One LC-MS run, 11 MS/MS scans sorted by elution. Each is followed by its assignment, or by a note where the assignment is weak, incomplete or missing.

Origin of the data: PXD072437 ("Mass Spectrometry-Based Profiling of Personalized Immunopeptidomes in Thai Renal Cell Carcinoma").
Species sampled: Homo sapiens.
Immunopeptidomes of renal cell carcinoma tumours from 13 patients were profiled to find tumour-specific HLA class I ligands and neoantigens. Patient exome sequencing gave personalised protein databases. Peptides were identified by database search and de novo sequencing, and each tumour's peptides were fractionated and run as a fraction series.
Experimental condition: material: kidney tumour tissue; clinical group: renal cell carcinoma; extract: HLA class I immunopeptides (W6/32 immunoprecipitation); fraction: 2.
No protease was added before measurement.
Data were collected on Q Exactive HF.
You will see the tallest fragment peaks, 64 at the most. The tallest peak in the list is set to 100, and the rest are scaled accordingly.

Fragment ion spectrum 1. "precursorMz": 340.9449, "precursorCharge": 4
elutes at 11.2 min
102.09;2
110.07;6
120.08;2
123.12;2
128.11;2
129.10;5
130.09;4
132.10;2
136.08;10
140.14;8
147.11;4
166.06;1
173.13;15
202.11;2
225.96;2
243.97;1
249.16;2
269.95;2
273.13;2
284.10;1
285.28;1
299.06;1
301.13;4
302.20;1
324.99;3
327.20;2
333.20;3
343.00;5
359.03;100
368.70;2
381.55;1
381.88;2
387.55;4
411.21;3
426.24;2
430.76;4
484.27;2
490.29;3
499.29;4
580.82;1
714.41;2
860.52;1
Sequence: SIYHTTRLLEK (confidence 90%)
Mods: none
Matched intensity: 29%
Peak assignments: 147.11 y1, 860.52 y7, 430.76 y7++, 499.29 y8++, 333.20 y8+++, 580.82 y9++, 387.55 y9+++, 129.10 y1-H2O, 130.09 y1-NH3, 490.29 y8-H2O++, 173.13 a2, 110.07 H immonium, 136.08 Y immonium

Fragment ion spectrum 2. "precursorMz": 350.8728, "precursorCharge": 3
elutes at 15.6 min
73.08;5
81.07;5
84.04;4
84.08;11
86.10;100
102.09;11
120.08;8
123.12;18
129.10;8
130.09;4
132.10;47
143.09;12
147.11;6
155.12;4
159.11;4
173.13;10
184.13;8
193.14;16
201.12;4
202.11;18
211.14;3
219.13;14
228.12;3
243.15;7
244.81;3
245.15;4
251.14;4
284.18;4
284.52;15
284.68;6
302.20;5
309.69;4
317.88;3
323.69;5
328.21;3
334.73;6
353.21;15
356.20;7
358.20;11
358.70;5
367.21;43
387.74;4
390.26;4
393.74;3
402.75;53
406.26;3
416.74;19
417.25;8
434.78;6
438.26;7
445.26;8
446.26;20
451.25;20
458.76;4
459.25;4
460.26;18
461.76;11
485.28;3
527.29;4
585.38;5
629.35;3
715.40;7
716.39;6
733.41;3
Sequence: RRYVASVSL (confidence 95%)
Mods: none
Matched intensity: 43%
Peak assignments: 132.10 y1, 219.13 y2, 323.69 b5++, 733.41 b6, 367.21 b6++, 416.74 b7++, 460.26 b8++, 201.12 y2-H2O, 629.35 b5-NH3, 715.40 b6-H2O, 716.39 b6-NH3, 358.20 b6-H2O++, 451.25 b8-H2O++, 86.10 L/I immonium

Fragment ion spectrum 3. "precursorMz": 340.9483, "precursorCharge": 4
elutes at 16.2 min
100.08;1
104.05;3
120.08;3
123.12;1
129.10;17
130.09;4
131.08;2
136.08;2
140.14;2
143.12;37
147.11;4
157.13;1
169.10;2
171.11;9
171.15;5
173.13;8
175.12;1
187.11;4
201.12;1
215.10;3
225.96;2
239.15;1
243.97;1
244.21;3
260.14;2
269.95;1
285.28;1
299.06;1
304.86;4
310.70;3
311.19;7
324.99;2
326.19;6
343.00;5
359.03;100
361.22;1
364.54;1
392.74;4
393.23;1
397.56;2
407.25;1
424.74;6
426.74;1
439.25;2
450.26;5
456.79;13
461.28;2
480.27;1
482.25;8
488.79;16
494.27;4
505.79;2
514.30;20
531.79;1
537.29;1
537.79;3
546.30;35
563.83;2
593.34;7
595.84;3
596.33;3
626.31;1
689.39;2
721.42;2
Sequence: AVVDVRIGM(+15.99)TRK (confidence 90%)
Mods: oxidation on M9
Matched intensity: 46%
Peak assignments: 147.11 y1, 439.25 y7++, 488.79 y8++, 326.19 y8+++, 546.30 y9++, 364.54 y9+++, 595.84 y10++, 397.56 y10+++, 171.11 b2, 129.10 y1-H2O, 130.09 y1-NH3, 407.25 y7-CH4SO++, 456.79 y8-CH4SO++, 480.27 y8-NH3++, 514.30 y9-CH4SO++, 537.29 y9-H2O++, 537.79 y9-NH3++, 563.83 y10-CH4SO++, 143.12 a2, 104.05 M immonium, 596.33 y10++ isotope

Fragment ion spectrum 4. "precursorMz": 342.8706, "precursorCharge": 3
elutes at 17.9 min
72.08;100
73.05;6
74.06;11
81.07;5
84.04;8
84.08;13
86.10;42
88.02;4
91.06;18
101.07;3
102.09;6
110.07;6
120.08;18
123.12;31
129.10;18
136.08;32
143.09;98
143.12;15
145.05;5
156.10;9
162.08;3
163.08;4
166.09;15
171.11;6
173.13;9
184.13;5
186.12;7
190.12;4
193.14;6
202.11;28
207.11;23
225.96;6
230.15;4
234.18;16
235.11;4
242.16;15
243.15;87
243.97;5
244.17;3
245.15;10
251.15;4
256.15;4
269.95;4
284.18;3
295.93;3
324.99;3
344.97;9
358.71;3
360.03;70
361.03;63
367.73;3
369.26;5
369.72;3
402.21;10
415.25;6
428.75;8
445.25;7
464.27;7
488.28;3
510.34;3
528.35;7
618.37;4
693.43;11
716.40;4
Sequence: VAYGKTKIF (confidence 45%); else none of these (confidence 55%)
Peak assignments: 166.09 y1, 693.43 y6, 428.75 y7++, 464.27 y8++, 171.11 b2, 143.12 a2, 72.08 V immonium, 74.06 T immonium, 84.08 K-NH3 immonium, 86.10 L/I immonium, 120.08 F immonium, 136.08 Y immonium

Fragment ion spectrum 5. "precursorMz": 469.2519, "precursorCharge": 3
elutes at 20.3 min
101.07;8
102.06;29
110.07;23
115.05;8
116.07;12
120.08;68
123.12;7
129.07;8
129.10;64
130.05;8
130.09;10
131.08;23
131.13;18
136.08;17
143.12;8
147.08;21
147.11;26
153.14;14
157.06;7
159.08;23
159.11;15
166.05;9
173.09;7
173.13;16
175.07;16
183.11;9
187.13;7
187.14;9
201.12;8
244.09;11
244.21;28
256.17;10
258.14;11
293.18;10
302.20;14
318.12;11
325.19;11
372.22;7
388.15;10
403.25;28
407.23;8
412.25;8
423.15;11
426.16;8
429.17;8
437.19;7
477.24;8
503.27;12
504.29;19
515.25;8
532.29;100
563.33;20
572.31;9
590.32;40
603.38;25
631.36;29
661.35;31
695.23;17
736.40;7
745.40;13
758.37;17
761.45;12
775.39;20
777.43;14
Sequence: RVFEVNASNLEK (confidence 99%)
Mods: none
Matched intensity: 47%
Peak assignments: 147.11 y1, 590.32 y5, 661.35 y6, 775.39 y7, 256.17 b2, 403.25 b3, 532.29 b4, 631.36 b5, 745.40 b6, 129.10 y1-H2O, 130.09 y1-NH3, 258.14 y2-H2O, 758.37 y7-NH3, 120.08 b2-NH3++, 504.29 a4, 102.06 E immonium

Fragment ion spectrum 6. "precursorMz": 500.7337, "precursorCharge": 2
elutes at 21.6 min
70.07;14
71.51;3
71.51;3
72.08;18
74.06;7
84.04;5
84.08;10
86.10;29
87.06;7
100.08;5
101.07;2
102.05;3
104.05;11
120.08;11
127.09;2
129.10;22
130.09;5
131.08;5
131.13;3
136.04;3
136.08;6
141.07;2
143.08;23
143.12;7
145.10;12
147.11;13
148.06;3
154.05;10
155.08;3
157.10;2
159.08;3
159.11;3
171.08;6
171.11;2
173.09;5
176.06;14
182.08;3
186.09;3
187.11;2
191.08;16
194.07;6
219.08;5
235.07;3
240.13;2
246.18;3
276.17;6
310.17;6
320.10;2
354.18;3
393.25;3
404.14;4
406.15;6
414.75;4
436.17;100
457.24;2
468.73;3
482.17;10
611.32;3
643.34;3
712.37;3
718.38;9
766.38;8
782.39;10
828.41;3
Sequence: SMGNAM(+15.99)FVK (confidence 99%)
Mods: oxidation on M6
Matched intensity: 29%
Peak assignments: 147.11 y1, 246.18 y2, 393.25 y3, 611.32 y5, 782.39 y7, 219.08 b2, 129.10 y1-H2O, 130.09 y1-NH3, 718.38 y7-CH4SO, 191.08 a2, 468.73 parent-CH4SO++, 72.08 V immonium, 84.08 K-NH3 immonium, 87.06 N immonium, 104.05 M immonium, 120.08 F immonium

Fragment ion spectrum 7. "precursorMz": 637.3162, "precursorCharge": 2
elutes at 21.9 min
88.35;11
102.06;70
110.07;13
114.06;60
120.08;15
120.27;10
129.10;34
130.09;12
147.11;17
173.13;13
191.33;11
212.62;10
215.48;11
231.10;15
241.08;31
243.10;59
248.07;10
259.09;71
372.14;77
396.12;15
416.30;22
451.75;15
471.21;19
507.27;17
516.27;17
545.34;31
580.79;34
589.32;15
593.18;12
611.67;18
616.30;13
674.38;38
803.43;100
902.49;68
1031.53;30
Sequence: no reliable match

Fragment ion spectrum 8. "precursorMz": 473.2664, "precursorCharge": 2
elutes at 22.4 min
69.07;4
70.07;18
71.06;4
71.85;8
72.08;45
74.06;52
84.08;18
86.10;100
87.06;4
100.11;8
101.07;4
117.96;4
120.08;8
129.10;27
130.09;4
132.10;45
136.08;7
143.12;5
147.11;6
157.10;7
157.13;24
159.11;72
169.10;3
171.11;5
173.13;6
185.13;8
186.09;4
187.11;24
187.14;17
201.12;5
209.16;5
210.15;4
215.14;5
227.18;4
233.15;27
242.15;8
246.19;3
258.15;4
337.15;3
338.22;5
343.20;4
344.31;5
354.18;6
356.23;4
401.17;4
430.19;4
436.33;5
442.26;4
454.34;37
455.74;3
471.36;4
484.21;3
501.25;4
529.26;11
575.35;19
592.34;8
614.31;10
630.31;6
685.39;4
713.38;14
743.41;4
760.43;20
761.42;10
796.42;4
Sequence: LQTADIATI (confidence 65%); else none of these (confidence 35%)
Peak assignments: 132.10 y1, 233.15 y2, 242.15 b2, 343.20 b3, 529.26 b5, 713.38 b7, 215.14 y2-H2O, 796.42 b8-H2O, 685.39 a7, 74.06 T immonium, 86.10 L/I immonium, 101.07 Q immonium

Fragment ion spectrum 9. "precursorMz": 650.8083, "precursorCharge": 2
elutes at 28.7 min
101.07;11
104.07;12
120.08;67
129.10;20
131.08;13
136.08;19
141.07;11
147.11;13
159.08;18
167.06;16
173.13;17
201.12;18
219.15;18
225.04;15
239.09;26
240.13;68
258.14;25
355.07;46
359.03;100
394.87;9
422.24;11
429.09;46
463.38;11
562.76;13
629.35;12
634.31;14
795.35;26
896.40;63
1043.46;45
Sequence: GTVFTEEDFQK (confidence 99%)
Mods: none
Matched intensity: 56%
Peak assignments: 147.11 y1, 422.24 y3, 795.35 y6, 896.40 y7, 1043.46 y8, 159.08 b2, 258.14 b3, 129.10 y1-H2O, 562.76 y9-H2O++, 141.07 b2-H2O, 240.13 b3-H2O, 131.08 a2, 173.13 int TV-CO, 201.12 int TV, 101.07 Q immonium, 120.08 F immonium

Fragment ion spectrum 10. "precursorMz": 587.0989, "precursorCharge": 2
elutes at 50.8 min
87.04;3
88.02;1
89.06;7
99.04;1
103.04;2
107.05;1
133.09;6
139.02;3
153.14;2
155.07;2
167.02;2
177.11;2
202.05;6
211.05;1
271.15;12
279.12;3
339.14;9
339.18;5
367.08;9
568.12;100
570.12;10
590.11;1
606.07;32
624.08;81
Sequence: none found

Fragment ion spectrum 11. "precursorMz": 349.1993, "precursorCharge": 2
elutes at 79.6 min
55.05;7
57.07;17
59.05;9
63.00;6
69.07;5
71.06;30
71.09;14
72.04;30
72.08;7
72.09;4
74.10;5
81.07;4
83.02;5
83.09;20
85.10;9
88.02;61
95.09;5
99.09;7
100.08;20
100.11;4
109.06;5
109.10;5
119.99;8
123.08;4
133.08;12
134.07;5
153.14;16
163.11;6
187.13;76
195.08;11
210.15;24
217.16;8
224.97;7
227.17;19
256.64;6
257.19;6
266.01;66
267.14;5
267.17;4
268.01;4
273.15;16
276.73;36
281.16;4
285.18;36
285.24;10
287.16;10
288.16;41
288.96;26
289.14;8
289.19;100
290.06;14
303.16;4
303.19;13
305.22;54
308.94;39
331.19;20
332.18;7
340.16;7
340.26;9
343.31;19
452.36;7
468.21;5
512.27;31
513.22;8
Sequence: unidentified